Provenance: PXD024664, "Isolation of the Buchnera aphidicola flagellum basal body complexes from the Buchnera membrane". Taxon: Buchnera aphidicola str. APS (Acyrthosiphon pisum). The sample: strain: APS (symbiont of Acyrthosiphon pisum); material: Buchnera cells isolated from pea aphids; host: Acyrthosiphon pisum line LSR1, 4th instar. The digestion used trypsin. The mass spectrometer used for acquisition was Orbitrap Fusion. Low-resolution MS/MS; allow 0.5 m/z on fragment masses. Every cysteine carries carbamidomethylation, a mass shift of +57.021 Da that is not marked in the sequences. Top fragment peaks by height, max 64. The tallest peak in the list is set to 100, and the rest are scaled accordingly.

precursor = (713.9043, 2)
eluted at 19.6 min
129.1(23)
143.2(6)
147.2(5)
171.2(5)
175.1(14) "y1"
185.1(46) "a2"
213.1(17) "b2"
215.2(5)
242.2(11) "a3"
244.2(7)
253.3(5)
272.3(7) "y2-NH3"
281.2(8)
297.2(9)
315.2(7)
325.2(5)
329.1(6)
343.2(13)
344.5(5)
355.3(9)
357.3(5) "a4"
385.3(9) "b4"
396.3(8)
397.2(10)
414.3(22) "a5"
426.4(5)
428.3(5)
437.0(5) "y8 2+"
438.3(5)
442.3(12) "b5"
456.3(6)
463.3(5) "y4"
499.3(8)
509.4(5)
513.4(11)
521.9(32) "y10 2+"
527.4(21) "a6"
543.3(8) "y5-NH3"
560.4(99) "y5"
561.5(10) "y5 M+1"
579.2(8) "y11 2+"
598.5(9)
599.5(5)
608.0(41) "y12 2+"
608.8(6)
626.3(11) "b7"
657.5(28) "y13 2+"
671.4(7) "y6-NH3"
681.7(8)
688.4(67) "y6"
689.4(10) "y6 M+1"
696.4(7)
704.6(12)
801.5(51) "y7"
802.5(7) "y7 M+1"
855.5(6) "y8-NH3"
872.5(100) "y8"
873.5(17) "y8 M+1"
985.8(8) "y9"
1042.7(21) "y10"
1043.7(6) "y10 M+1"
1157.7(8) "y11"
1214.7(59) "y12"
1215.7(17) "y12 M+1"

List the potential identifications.
IVGDGIAIKPSSNR
Conf.: 0.99

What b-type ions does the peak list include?
b2, b4, b5 and b7.

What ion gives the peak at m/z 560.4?
The ion y5 accounts for m/z 560.4: the last 5 residues (PSSNR), charge 1+.

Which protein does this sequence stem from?
PTS system glucose-specific EIIA component (crr, Q9WXI7), residues 38 to 51.

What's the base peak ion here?
What appears at m/z 872.5 is y8, namely the last 8 residues (AIKPSSNR), charge 1+.